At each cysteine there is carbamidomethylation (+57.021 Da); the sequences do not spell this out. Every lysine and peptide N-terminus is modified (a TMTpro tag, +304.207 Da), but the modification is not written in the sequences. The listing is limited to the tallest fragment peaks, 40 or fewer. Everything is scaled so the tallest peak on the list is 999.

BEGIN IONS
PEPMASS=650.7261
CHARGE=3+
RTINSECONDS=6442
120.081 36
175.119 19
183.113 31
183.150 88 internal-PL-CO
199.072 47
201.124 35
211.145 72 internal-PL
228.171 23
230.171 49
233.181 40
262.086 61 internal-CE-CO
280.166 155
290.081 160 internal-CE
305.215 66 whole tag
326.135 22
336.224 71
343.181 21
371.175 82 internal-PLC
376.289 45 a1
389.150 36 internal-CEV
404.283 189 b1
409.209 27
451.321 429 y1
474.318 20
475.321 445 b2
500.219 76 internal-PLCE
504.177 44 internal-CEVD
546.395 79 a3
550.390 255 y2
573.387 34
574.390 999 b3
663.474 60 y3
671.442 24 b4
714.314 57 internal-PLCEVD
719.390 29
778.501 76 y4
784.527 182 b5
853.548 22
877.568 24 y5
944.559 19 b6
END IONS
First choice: VAVPLCEVDLVK
Confidence: 99%
Elemental formula: C76[13C]14H154N16[15N]4O24S | Monoisotopic mass: 1949.1517 Da | Precursor error: +2.5 ppm | Stretches of unproven order: none

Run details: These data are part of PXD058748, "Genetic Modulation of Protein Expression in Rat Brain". Source organism: Rattus norvegicus. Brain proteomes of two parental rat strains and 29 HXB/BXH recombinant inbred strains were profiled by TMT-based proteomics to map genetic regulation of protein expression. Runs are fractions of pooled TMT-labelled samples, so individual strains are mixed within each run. The sample: material: whole brain. Peptides were produced with trypsin as the protease. Instrument used: Orbitrap Fusion. Fragmentation used: HCD.